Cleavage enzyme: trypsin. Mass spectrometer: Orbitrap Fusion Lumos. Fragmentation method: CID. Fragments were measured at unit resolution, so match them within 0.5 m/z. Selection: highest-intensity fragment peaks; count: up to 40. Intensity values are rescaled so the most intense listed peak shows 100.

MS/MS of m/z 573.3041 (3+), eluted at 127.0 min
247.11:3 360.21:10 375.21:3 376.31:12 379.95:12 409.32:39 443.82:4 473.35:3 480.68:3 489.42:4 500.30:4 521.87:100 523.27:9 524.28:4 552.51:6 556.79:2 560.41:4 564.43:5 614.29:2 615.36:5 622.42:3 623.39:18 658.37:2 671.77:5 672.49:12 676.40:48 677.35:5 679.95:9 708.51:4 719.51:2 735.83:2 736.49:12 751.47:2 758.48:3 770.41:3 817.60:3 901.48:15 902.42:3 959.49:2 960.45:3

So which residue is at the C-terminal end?
Lysine, i.e. K.

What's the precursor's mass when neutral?
1716.890 Da, found by subtracting 1.00728 from the m/z and multiplying the difference by 3.

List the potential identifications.
TC(+57.02)LPGFPGAPC(+57.02)AIK(+229.16)
Conf.: 99%

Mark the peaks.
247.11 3 unknown
360.21 10 unknown
375.21 3 b3
376.31 12 y1
379.95 12 unknown
409.32 39 y5(2+)
443.82 4 unknown
473.35 3 y7(2+)
480.68 3 unknown
489.42 4 y2
500.30 4 unknown
521.87 100 y8(2+)
523.27 9 unknown
524.28 4 unknown
552.51 6 unknown
556.79 2 unknown
560.41 4 y3
564.43 5 unknown
614.29 2 unknown
615.36 5 unknown
622.42 3 unknown
623.39 18 unknown
658.37 2 b6-18
671.77 5 unknown
672.49 12 y11(2+)
676.40 48 b6
677.35 5 b6 isotope
679.95 9 unknown
708.51 4 unknown
719.51 2 unknown
735.83 2 unknown
736.49 12 unknown
751.47 2 unknown
758.48 3 unknown
770.41 3 unknown
817.60 3 y5
901.48 15 b9
902.42 3 b9 isotope
959.49 2 unknown
960.45 3 unknown

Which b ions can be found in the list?
b3, b6 and b9.